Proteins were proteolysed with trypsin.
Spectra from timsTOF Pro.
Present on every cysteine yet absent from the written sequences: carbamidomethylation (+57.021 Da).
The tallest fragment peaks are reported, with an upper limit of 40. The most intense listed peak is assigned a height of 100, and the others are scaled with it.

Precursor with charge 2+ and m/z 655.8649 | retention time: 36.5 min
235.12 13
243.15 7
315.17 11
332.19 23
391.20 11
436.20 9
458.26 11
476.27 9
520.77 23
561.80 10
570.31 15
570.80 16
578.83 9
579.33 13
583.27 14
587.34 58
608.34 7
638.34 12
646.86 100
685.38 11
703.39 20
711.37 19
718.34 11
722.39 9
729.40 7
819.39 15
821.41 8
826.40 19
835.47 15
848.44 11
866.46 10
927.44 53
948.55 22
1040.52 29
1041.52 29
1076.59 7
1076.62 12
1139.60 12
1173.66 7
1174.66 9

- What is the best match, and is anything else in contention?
  HPQIINYLNAK
Confidence: very strong, 99%

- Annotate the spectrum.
  235.12 [b2] | 315.17 [y3-NH3] | 332.19 [y3] | 391.20 [INY internal] | 458.26 [b4-H2O] | 476.27 [b4] | 578.83 [y10-NH3²⁺] | 579.33 [y10-NH3²⁺ isotope] | 587.34 [y10²⁺] | 608.34 [y5] | 646.86 [precursor-H2O²⁺] | 685.38 [b6-H2O] | 703.39 [b6] | 722.39 [y6] | 729.40 [PQIINY internal] | 835.47 [y7] | 848.44 [b7-H2O] | 866.46 [b7] | 948.55 [y8] | 1076.62 [y9] | 1173.66 [y10] | 1174.66 [y10 isotope]